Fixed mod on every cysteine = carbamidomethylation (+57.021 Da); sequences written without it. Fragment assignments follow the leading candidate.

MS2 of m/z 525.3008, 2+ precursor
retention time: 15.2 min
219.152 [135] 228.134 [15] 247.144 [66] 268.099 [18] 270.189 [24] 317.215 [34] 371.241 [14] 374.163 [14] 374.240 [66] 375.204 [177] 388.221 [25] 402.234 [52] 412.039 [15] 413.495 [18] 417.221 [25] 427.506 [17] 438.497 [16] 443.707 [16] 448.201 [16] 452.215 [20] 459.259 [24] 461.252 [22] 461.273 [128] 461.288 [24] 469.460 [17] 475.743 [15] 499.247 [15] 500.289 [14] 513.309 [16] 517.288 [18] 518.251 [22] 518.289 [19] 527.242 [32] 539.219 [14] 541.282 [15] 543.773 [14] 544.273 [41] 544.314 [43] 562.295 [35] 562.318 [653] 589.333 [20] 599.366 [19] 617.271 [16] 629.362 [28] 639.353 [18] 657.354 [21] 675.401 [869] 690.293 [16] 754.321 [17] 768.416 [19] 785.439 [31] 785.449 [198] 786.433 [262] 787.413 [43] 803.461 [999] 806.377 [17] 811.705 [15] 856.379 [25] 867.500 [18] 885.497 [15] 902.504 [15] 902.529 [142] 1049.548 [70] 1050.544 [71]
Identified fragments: 219.152 a(2); 228.134 int(VQ); 247.144 b(2); 317.215 y(3); 374.240 y(4); 375.204 b(3); 402.234 y(8)++; 461.273 y(5); 562.318 y(6); 589.333 b(5); 675.401 y(7); 785.449 y(8)-H2O; 786.433 y(8)-NH3; 803.461 y(8); 902.529 y(9)
Interpretation: FVQITSGGLK (99%)
Monoisotopic mass: 1048.5917 Da
Explained intensity: 77%
Cleavages seen: 7 of 9
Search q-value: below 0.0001
From protein: Inosine-5'-monophosphate dehydrogenase (guaB, B2UQ38)
Protein positions: 456-465
Observed mass: 1048.587 Da
Order not fixed by the main ion series: G8-K10

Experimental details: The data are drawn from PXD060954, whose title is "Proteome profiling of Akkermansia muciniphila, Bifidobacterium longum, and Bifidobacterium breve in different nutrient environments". The sample is from Akkermansia muciniphila ATCC BAA-835. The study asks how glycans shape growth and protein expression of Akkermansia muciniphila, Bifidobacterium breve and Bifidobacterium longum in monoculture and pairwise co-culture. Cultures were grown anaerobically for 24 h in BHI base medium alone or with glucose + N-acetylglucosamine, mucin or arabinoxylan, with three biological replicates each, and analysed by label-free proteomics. Proteins were proteolysed with trypsin. Instrument used: timsTOF Pro.